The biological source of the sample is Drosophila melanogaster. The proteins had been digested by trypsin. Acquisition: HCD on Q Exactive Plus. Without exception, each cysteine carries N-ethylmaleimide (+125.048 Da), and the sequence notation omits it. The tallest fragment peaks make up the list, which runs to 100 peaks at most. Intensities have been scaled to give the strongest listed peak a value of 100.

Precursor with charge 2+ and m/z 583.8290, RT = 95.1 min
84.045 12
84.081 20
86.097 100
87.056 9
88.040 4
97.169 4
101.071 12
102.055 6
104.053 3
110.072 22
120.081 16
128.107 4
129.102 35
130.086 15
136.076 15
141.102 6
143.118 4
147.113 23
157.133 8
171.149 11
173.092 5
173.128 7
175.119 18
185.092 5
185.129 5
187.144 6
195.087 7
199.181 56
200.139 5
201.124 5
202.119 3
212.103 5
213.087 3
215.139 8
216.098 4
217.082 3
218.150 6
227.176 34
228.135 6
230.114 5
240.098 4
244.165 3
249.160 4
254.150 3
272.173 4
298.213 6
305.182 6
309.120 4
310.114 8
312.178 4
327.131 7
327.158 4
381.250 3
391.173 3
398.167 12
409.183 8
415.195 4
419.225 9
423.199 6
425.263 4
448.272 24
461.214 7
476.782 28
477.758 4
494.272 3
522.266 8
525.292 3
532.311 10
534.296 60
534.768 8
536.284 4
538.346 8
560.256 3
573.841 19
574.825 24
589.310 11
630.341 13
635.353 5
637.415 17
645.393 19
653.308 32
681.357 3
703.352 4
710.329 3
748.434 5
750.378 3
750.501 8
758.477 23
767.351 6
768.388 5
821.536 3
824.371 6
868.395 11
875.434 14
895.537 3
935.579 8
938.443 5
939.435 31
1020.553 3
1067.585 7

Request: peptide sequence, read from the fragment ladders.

A neutral mass of 1165.643 Da follows from the precursor at m/z 583.8290 with charge 2+.

y series, read from the C-terminus, starting from water plus a proton (19.018):
y1 147.113: +128.095 = K
y2 218.150: +71.037 = A
y3 305.182: +87.032 = S
y4 419.225: +114.043 = N
y5 532.311: +113.086 = L/I
y6 645.393: +113.082 = L/I
y7 758.477: +113.084 = L/I
y8 895.537: +137.060 = H
y10 1067.585: +172.048 = a gap (could be D + G, in either order)
From the end of the y ladder to the whole peptide (MH+): 99.07 = V

The b ions, taken from the N-terminus, build up from a proton (1.007):
b ion 409.183: +408.176 = an open gap
b ion 522.266: +113.083 = L/I
b ion 635.353: +113.087 = L/I
b ion 748.434: +113.081 = L/I
b ion 1020.553: +272.119 = an open gap
From the final b ion to the full peptide (MH+, water subtracted): 128.09 = K

That gives V{172.048}HLLLNSAK; these steps do not settle the rest. Each L may be isoleucine.

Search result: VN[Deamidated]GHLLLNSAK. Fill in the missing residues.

172.048: N[Deamidated]G, 172.048 by calculation
Whole peptide: calculated 1165.646 Da, measured 1165.643.

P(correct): 0.99
Fragment assignments:
147.113 → y1+
218.150 → y2+
305.182 → y3+
419.225 → y4+
532.311 → y5+
645.393 → y6+
758.477 → y7+
895.537 → y8+
448.272 → y8++
476.782 → y9++
1067.585 → y10+
534.296 → y10++
409.183 → b4+
522.266 → b5+
635.353 → b6+
748.434 → b7+
1020.553 → b10+
129.102 → y1-H2O+
130.086 → y1-NH3+
200.139 → y2-H2O+
201.124 → y2-NH3+
525.292 → y10-H2O++
391.173 → b4-H2O+
494.272 → a5+
574.825 → precursor-H2O++
310.114 → internal N[Deamidated]GH
423.199 → internal N[Deamidated]GHL
84.081 → immonium K-NH3
86.097 → immonium L/I
87.056 → immonium N
110.072 → immonium H